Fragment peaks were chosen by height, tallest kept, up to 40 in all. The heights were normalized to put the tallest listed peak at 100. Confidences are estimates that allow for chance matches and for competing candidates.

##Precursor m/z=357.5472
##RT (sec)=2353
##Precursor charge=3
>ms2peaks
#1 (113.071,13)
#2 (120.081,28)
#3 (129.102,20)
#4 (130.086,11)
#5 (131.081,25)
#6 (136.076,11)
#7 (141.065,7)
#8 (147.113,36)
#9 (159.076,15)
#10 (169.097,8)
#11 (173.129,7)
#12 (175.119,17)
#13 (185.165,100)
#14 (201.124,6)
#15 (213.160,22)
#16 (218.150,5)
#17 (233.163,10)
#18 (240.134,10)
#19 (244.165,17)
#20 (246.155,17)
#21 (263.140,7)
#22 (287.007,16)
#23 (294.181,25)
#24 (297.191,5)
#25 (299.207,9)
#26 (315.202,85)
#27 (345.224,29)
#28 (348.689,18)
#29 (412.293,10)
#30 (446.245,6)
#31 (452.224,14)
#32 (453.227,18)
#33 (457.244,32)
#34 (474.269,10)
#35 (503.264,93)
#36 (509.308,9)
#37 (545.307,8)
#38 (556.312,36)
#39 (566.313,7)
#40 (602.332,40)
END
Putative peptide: KGLLNAEVAR
Conf.: almost certain
Modified residues: none; Elemental formula: C46H83N15O14; Calculated monoisotopic mass: 1069.6244 Da; Mass error: -4.3 ppm; Matched intensity: 17%; Bonds covered: 7 of 9; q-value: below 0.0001; Neutral mass: 1069.620 Da
Fragment annotation:
175.119	y1
246.155	y2
345.224	y3
474.269	y4
545.307	y5
299.207	b3
412.293	b4
457.244	y4-NH3
169.097	b2-NH3
509.308	b5-NH3
Probable second peptide in the scan: LVGMPAK (2+), giving y1 147.113, b2 213.160, y2 218.150, y3 315.202, y4 446.245, y5 503.264, y6 602.332

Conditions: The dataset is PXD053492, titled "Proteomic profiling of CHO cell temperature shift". Species sampled: Cricetulus griseus. Recorded for this sample: strain: CHO-K1 (monoclonal antibody producing); material: cells; medium: SFM-II; treatment: 37 °C (no shift). enzyme=trypsin. Precursors were fragmented using HCD; instrument: Orbitrap Eclipse.